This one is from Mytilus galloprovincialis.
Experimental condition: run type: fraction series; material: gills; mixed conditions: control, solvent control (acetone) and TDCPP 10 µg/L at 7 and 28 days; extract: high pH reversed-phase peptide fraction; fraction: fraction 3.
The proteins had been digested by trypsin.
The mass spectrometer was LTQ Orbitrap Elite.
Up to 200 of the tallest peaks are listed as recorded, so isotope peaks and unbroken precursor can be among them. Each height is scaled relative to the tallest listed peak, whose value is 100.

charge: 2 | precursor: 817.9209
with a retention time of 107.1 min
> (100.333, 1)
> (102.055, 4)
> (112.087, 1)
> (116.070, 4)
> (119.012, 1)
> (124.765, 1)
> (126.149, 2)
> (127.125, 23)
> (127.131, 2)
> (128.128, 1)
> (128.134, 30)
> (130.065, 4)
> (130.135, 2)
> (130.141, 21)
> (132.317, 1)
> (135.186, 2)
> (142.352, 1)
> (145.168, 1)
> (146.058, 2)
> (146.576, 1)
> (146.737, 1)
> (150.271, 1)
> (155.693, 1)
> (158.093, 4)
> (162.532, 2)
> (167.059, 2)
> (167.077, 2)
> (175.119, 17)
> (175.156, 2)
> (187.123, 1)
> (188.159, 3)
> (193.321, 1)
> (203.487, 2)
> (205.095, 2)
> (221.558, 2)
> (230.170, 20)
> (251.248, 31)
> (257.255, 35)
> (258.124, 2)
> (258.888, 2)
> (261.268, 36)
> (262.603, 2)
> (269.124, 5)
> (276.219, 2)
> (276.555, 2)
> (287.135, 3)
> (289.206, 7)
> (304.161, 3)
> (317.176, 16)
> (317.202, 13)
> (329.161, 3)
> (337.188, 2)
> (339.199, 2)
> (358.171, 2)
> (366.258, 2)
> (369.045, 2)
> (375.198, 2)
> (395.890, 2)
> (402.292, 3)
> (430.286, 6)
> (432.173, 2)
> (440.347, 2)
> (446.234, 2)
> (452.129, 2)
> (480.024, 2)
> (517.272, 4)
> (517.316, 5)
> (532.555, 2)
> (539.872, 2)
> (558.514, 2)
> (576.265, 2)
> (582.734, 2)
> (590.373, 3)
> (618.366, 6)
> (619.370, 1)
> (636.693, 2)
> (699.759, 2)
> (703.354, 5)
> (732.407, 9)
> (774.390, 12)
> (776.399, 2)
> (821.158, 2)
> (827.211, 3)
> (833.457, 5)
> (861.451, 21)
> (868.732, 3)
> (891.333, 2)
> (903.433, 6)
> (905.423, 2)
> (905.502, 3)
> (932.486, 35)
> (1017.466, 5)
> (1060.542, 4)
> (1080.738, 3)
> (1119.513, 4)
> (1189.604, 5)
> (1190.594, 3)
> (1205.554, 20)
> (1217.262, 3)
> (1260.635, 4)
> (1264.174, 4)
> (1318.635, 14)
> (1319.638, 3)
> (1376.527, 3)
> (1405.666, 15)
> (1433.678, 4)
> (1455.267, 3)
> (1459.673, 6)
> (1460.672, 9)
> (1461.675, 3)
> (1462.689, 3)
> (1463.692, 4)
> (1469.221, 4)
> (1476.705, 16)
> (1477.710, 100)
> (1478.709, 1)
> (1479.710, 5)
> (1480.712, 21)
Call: (tmt)-SLSTNEAWAAAER
Confidence in the match: high, 99%
Close rivals: -
Chemical formula: C67[13C]4H112N19[15N]O24; Error: +0.6 ppm; Backbone bonds with an ion: 12 of 12; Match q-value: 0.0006; Species: Mytilus galloprovincialis; Residues whose order the peaks leave open: none
What each peak is: 932.486 [b7] | 128.134 [reporter ion] | 127.125 [reporter ion] | 130.141 [reporter ion] | 861.451 [b6] | 230.170 [cleaved tag] | 1205.554 [y11] | 175.119 [y1] | 1318.635 [y12] | 317.202 [b1] | 774.390 [y7] | 732.407 [b5] | 289.206 [a1] | 903.433 [y8] | 430.286 [b2] | 618.366 [b4] | 1017.466 [y9] | 833.457 [a6] | 703.354 [y6] | 517.316 [b3] | 1189.604 [b9] | 158.093 [y1-NH3] | 102.055 [imm E] | 1260.635 [b10] | 517.272 [y5] | 402.292 [a2] | 287.135 [y2-NH3] | 304.161 [y2] | 329.161 [int(AWA)] | 1319.638 [y12 isotope] | 590.373 [a4] | 130.135 [reporter ion] | 432.173 [int(STNE)] | 446.234 [y4] | 358.171 [y3-NH3] | 375.198 [y3] | 127.131 [reporter ion] | 112.087 [imm R-NH3] | 619.370 [b4 isotope] | 128.128 [reporter ion]